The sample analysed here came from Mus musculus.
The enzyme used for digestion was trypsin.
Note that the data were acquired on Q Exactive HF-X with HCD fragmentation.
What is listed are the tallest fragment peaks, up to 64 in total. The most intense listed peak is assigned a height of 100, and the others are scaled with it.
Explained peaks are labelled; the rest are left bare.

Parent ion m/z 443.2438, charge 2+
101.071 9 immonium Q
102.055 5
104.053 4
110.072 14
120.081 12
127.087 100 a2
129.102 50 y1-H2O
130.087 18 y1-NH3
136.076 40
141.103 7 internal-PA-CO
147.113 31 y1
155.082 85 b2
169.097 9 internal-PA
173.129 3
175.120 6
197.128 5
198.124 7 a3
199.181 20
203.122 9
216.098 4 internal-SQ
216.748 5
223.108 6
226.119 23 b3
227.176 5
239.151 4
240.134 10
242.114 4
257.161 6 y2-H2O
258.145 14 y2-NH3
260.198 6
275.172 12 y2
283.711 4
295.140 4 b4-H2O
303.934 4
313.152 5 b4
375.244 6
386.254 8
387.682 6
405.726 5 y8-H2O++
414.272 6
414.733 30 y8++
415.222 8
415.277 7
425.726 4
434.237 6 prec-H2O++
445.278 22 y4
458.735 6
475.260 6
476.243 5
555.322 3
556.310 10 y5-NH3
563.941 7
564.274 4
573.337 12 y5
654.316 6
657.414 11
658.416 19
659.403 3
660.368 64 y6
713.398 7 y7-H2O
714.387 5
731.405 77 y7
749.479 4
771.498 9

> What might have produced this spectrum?
GPASQGLQK 99%